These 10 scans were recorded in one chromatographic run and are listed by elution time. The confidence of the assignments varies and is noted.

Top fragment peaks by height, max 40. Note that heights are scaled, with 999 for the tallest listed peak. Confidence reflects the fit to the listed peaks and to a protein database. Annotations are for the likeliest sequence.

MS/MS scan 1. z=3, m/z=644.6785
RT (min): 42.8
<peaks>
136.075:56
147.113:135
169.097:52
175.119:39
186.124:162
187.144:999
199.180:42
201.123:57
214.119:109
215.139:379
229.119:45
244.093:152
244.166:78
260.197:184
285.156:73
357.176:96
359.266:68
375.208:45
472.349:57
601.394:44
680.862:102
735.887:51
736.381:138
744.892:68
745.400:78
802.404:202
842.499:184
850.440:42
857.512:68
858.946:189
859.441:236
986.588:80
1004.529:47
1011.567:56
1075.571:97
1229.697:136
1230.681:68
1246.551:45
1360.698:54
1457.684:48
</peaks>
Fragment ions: 187.144 -> a2, 215.139 -> b2, 859.441 -> y14²⁺ isotope, 802.404 -> y13²⁺, 858.946 -> y14²⁺, 260.197 -> y2, 244.093 -> internal DQ, 736.381 -> y12-NH3²⁺, 147.113 -> y1, 680.862 -> y11²⁺, 357.176 -> internal IDQ, 986.588 -> y8, 745.400 -> y12²⁺ isotope, 359.266 -> y3, 744.892 -> y12²⁺, 201.123 -> internal ID-CO, 472.349 -> y4, 735.887 -> y12-H2O²⁺, 229.119 -> internal ID, 601.394 -> y5, 850.440 -> y14-NH3²⁺
Top hit: TLIDQMNEEQKELVLK via the M+1 peak
Estimated confidence: 99%

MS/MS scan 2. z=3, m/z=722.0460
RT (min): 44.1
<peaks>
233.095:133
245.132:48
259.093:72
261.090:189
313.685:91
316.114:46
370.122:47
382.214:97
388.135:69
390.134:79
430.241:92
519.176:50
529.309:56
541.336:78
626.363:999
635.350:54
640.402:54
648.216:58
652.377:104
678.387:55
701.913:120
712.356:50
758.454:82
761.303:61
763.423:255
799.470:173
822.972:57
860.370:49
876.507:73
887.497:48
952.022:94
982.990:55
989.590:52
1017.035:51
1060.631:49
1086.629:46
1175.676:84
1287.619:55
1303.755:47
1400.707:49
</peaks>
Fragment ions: 626.363 -> y6, 763.423 -> y7, 261.090 -> b2, 233.095 -> a2, 701.913 -> y13²⁺, 652.377 -> y12²⁺, 382.214 -> y7²⁺, 952.022 -> y17²⁺, 430.241 -> y4, 313.685 -> y6²⁺, 758.454 -> y14²⁺, 390.134 -> b3, 876.507 -> y8, 259.093 -> internal EE, 388.135 -> internal EEE, 761.303 -> b6, 648.216 -> b5, 822.972 -> y15²⁺, 529.309 -> y5, 1287.619 -> b11, 989.590 -> y9, 519.176 -> b4, 860.370 -> b7, 1060.631 -> y10, 1400.707 -> b12, 887.497 -> y16²⁺, 1303.755 -> y12, 370.122 -> internal EEE-H2O
Top hit: MEEEELVKDALLHPVGTPR via the M+1 peak
Estimated confidence: 99%

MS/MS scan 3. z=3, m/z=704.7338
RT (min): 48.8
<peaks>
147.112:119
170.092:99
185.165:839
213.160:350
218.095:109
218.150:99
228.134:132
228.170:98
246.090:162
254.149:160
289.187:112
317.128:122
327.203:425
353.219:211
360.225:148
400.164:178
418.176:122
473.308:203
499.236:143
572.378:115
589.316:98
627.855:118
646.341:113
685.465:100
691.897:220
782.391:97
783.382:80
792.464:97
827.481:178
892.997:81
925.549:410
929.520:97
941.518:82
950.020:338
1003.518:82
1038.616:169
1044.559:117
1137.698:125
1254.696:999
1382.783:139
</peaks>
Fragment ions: 1254.696 -> y12, 185.165 -> a2, 327.203 -> b3, 213.160 -> b2, 950.020 -> y18²⁺, 691.897 -> y13²⁺, 473.308 -> y5, 827.481 -> y16²⁺, 246.090 -> internal NM, 360.225 -> y4, 1382.783 -> y13, 228.134 -> internal IN, 317.128 -> internal NMA, 418.176 -> internal NMAT, 147.112 -> y1, 627.855 -> y12²⁺, 1044.559 -> y10, 572.378 -> y6, 289.187 -> y3, 218.095 -> internal NM-CO, 685.465 -> y7, 218.150 -> y2, 228.170 -> internal VK, 892.997 -> y17²⁺
Top hit: VINMATVKPLDDELVIAAAK via the M+1 peak
Estimated confidence: 99%

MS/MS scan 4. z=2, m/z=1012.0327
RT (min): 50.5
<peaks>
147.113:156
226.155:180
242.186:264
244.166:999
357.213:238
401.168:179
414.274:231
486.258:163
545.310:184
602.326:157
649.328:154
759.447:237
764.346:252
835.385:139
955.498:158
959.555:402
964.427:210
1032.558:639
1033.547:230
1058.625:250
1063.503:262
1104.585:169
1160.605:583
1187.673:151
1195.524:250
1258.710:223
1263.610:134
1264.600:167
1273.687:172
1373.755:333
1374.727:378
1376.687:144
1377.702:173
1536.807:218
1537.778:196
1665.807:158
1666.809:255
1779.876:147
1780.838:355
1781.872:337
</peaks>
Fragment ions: 244.166 -> y2, 959.555 -> y9, 1373.755 -> y13, 242.186 -> b2, 1063.503 -> b9, 1666.809 -> b15 isotope, 764.346 -> b6, 1058.625 -> y10, 357.213 -> b3, 759.447 -> y7, 414.274 -> y4, 1258.710 -> y12, 1536.807 -> y14, 964.427 -> b8, 545.310 -> y5, 226.155 -> y2-H2O, 1377.702 -> b12 isotope, 486.258 -> b4, 1665.807 -> b15, 147.113 -> y1, 649.328 -> b5, 1187.673 -> y11, 1376.687 -> b12, 835.385 -> b7, 1263.610 -> b11
Top hit: LKDEYDAEVTVLTMGLPK via the M+1 peak
Estimated confidence: 99%

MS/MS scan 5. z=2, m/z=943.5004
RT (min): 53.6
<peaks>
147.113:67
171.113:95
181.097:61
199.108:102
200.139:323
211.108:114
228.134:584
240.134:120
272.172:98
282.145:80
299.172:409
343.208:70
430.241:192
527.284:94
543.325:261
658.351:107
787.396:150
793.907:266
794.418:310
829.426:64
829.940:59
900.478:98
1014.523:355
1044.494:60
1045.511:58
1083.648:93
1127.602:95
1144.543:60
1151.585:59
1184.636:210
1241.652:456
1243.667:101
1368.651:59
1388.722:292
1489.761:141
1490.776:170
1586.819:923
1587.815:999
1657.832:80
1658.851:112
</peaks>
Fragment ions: 1587.815 -> y15 isotope, 1586.819 -> y15, 228.134 -> b2, 1241.652 -> y12, 299.172 -> b3, 1014.523 -> y9, 200.139 -> a2, 1388.722 -> y13, 793.907 -> y15²⁺, 543.325 -> y5, 1184.636 -> y11, 430.241 -> y4, 1490.776 -> y14 isotope, 787.396 -> y7, 1489.761 -> y14, 211.108 -> b2-NH3, 658.351 -> y6, 199.108 -> internal PT, 900.478 -> y8, 272.172 -> y2, 1127.602 -> y10, 171.113 -> internal GI, 282.145 -> b3-NH3, 1657.832 -> y16, 343.208 -> y3, 829.426 -> y16²⁺, 181.097 -> internal PT-H2O
Top hit: NLAPTFGGINLEDISAPR via the M+1 peak
Estimated confidence: 99%

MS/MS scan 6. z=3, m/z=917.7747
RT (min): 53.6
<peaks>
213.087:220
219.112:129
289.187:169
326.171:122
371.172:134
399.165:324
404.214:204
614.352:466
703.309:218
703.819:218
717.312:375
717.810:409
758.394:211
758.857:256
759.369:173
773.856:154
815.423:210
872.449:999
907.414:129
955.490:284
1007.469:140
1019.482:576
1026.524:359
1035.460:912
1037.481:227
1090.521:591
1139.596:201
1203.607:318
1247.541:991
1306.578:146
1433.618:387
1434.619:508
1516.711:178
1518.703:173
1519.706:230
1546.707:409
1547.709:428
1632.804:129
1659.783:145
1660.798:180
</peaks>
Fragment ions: 872.449 -> y10, 1247.541 -> b11, 1035.460 -> b9, 1090.521 -> y12, 1019.482 -> y11, 1434.619 -> b12 isotope, 614.352 -> y6, 1547.709 -> b13 isotope, 1546.707 -> b13, 717.810 -> b12²⁺ isotope, 1433.618 -> b12, 717.312 -> b12²⁺, 1026.524 -> y12-CH4SO, 399.165 -> internal PDW, 1203.607 -> y13, 955.490 -> y11-CH4SO, 1519.706 -> a13 isotope, 213.087 -> internal PD, 815.423 -> y9, 404.214 -> y4, 1660.798 -> b14 isotope, 1518.703 -> a13, 289.187 -> y3, 773.856 -> b13²⁺, 1659.783 -> b14, 1007.469 -> a9, 371.172 -> b7-H2O²⁺, 326.171 -> internal PID
Top hit: GAEVMRDFEPDWIIAM(+15.99)GGGSPIDAAK via the M+2 peak
Estimated confidence: 90%

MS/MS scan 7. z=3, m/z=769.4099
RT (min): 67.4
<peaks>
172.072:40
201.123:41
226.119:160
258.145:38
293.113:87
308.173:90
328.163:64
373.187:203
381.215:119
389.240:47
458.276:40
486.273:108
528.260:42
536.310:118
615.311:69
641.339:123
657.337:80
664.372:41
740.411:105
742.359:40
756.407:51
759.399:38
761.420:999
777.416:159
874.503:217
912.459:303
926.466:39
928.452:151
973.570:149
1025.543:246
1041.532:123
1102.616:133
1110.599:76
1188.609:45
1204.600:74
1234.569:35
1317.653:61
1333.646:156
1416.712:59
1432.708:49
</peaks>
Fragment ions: none made
Top hit: no reliable match

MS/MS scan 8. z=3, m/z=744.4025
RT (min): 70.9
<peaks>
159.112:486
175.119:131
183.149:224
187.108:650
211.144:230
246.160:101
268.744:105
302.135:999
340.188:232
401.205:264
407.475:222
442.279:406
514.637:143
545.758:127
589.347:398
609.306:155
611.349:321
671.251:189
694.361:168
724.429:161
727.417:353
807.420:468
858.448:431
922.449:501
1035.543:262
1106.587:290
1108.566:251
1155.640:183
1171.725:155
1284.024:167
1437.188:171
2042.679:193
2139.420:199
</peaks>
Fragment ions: 302.135 -> b3, 187.108 -> b2, 922.449 -> y8, 159.112 -> a2, 807.420 -> y7, 858.448 -> y16-NH3²⁺, 442.279 -> y4, 589.347 -> y5, 611.349 -> b6, 401.205 -> b4, 1035.543 -> y9, 340.188 -> internal PLE, 211.144 -> internal PL, 183.149 -> internal PL-CO, 175.119 -> y1
Top hit: SVDVPLETGILAIDAM(+15.99)FPIGR via the M+1 peak
Estimated confidence: 99%

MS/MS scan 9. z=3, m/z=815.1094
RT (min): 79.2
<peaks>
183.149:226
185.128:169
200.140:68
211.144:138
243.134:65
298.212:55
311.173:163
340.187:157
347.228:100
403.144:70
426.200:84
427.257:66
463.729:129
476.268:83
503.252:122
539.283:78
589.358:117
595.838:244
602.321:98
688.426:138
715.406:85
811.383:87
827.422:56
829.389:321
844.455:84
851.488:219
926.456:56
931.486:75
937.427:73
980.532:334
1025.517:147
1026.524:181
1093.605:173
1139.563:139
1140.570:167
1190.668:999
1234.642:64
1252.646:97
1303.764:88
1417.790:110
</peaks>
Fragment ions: 1190.668 -> y10, 980.532 -> y8, 829.389 -> b8, 595.838 -> y10²⁺, 183.149 -> internal IP-CO, 851.488 -> y7, 1026.524 -> b10 isotope, 1093.605 -> y9, 185.128 -> b2, 1140.570 -> b11 isotope, 311.173 -> internal PVN, 340.187 -> internal PIE, 1025.517 -> b10, 1139.563 -> b11, 211.144 -> internal IP, 688.426 -> y6, 503.252 -> internal PIEY, 589.358 -> y5, 1417.790 -> y12, 347.228 -> y3, 602.321 -> internal PIEYV, 1252.646 -> b12, 1303.764 -> y11, 811.383 -> b8-H2O, 715.406 -> internal PIEYVL, 426.200 -> internal DPVN, 476.268 -> y4, 403.144 -> internal TGED, 427.257 -> b4, 243.134 -> internal LE, 1234.642 -> b12-H2O, 926.456 -> b9, 298.212 -> b3
Top hit: LALETGEDPVNIPIEYVLESIK via the M+1 peak
Estimated confidence: 99%

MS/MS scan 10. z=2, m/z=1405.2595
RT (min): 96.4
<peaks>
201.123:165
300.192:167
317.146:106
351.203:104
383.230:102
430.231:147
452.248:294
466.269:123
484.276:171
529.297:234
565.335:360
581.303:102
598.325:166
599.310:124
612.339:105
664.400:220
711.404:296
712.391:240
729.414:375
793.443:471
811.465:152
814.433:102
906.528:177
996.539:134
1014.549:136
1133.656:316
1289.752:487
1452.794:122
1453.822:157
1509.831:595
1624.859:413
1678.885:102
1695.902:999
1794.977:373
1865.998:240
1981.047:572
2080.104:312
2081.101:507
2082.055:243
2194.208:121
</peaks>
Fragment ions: 1695.902 -> y16, 1509.831 -> y14, 1981.047 -> y19, 2081.101 -> y20 isotope, 1289.752 -> y12, 793.443 -> y7, 1624.859 -> y15, 729.414 -> b7, 1794.977 -> y17, 565.335 -> y5, 1133.656 -> y10, 2080.104 -> y20, 711.404 -> b7-H2O, 452.248 -> y4, 712.391 -> b7-NH3, 1865.998 -> y18, 664.400 -> y6, 906.528 -> y8, 484.276 -> b5-H2O, 300.192 -> b3, 598.325 -> b6-H2O, 201.123 -> b2, 811.465 -> b8-NH3, 430.231 -> internal TTNL, 1014.549 -> b10, 996.539 -> b10-H2O, 599.310 -> b6-NH3, 1452.794 -> y13, 317.146 -> internal TTN, 351.203 -> y3, 1678.885 -> y16-NH3, 383.230 -> b4-H2O
Top hit: SIVTTNLVDAVADGYGVNLIEVLTGFK via the M+1 peak
Estimated confidence: 99%

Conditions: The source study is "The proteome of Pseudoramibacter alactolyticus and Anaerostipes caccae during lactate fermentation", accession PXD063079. Species listed for the study: Anaerostipes caccae and Pseudoramibacter alactolyticus. Conditions of this sample: material: cells; time: mid-exponential phase. The peptides result from digestion with trypsin. How were the spectra acquired? On Q Exactive, using HCD.